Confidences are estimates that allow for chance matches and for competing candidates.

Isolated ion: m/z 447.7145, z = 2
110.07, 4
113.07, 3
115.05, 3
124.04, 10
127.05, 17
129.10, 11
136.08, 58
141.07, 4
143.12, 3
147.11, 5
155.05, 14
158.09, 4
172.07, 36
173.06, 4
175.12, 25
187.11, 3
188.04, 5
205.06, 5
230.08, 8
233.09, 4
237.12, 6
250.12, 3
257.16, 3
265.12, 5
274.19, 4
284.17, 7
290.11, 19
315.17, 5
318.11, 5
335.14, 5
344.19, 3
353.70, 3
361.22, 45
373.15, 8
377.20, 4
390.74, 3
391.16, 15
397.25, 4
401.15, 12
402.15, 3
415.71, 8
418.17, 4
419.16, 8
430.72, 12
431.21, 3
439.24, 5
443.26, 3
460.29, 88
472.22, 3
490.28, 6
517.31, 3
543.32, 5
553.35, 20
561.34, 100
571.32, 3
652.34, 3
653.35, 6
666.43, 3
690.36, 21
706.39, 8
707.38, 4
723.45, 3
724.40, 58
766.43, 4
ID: GM(ox)EALAMR
How sure: 90%
Mods: oxidation on M2; Molecular formula: C35H63N11O12S2; Calculated monoisotopic mass: 893.4099 Da; Intensity explained: 10%; Backbone bonds with an ion: 4 of 7; Source protein: Carbon monoxide-induced hydrogenase CooH, putative (DVU_2291, Q729Q8); Species: Nitratidesulfovibrio vulgaris; Observed mass: 893.414 Da; Order not shown by the fragments: G1-M2, E3-A4, A6-M7
Annotated peaks: y1+ (175.12), y6+ (690.36), precursor-CH4SO++ (415.71), y4+ (490.28), b2+ (205.06), y3+ (377.20), y1-NH3+ (158.09), b2-CH4SO+ (141.07)
Probable second peptide in the scan: GNYTVSVR, 2+, precursor 448.24. Ions: b2+ (172.07), y2+ (274.19), b3+ (335.14), y3+ (361.22), y4+ (460.29), y5+ (561.34), y6+ (724.40)

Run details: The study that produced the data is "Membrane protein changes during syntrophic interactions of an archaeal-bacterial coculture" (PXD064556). The study covers Nitratidesulfovibrio vulgaris str. Hildenborough and Methanococcus maripaludis S2. The sample: material: whole cells; medium: CCMA medium, anaerobic, 37 °C; time: stationary phase. Proteins were digested with trypsin. Fragmentation was carried out by HCD, with Orbitrap Exploris 480 as the instrument.